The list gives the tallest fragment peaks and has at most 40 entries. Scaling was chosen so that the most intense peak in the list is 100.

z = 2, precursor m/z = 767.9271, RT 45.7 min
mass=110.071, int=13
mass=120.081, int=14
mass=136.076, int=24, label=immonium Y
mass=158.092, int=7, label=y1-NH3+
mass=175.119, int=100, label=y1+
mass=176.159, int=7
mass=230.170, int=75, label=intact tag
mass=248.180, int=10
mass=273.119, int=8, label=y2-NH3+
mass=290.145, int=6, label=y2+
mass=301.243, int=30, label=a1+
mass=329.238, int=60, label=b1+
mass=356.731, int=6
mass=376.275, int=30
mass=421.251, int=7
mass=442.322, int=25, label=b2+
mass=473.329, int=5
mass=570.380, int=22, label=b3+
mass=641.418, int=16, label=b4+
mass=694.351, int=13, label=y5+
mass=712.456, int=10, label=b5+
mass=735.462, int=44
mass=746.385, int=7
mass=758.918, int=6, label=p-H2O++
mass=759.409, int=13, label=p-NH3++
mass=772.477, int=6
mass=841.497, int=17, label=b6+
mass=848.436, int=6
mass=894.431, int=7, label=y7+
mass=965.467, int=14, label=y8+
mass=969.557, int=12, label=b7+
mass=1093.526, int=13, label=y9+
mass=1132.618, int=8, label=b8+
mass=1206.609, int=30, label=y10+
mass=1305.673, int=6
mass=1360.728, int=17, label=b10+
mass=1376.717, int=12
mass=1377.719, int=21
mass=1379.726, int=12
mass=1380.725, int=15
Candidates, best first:
  (+229.16)-VLQAAEQYLDR (0.99)
Protein: RDD domain-containing protein (DQK91_08715, A0A6P1ZKQ1); Location: 219-229; Protein's organism: Oceanidesulfovibrio marinus; Measured neutral mass: 1533.840 Da; Order taken from the database: none

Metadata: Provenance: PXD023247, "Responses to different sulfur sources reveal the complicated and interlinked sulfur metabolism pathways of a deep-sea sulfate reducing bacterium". The biological material was derived from Oceanidesulfovibrio marinus. Recorded for this sample: run type: fraction series; strain: CS1; material: cells. The enzyme used for digestion was trypsin. How were the spectra acquired? On Q Exactive Plus, using HCD.